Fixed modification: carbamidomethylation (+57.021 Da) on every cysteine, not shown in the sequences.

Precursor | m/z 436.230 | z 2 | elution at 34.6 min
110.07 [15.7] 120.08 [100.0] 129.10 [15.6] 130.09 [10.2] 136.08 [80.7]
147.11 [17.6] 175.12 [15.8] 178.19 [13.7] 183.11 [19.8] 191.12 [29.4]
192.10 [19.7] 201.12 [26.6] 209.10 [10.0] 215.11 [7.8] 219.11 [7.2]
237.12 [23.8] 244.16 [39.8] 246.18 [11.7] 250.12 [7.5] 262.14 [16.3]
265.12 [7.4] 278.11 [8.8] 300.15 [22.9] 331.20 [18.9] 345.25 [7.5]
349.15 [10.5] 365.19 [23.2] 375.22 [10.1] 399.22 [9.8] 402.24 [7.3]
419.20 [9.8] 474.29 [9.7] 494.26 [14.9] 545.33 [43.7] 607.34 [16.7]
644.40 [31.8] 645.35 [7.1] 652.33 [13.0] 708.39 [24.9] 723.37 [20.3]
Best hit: YTIYSPK [near certain]
Elemental formula: C42H62N8O12 | Matched intensity: 34% | Bonds covered: 6 of 6 | Measured neutral mass: 870.445 Da | Stretches of unproven order: none
Identified fragments: 129.10 y1-H2O; 130.09 y1-NH3; 136.08 immonium Y; 147.11 y1; 237.12 a2; 244.16 y2; 265.12 b2; 331.20 y3; 494.26 y4; 607.34 y5; 708.39 y6

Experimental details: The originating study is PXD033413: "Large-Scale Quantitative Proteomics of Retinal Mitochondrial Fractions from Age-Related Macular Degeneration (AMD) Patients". The biological material was derived from Homo sapiens. Conditions of this sample: material: retinal pigment epithelium, organelle-enriched fraction; clinical group: no AMD (Minnesota Grading System stage 1). The sample was digested using trypsin. Acquired on Orbitrap Fusion Lumos.